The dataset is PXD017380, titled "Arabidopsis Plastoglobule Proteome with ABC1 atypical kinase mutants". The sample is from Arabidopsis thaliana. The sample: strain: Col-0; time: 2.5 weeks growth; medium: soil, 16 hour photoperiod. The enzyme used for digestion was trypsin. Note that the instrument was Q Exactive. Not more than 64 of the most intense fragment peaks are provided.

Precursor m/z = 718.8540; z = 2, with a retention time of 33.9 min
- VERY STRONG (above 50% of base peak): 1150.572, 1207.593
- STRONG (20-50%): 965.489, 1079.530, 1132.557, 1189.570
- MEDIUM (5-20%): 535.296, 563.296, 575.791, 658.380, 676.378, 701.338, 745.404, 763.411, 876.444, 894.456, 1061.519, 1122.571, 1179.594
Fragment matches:
  563.296 b6+
  575.791 b12++
  676.378 b7+
  745.404 b8-H2O+
  763.411 b8+
  876.444 b9-H2O+
  894.456 b9+
  965.489 b10+
  1061.519 b11-H2O+
  1079.530 b11+
  1122.571 a12+
  1132.557 b12-H2O+
  1150.572 b12+
  1179.594 a13+
  1189.570 b13-H2O+
  1207.593 b13+
First choice: HTGPGILSMANAGPN 99%
PTMs: none
Molecular formula: C60H97N19O20S
Calculated monoisotopic mass: 1435.6878 Da
Precursor error: +3.9 ppm
Share of listed intensity explained: 95%
Measured neutral mass: 1435.693 Da
Specificity: one end was not made by the enzyme
Order not shown by the fragments: H1-I6, P14-N15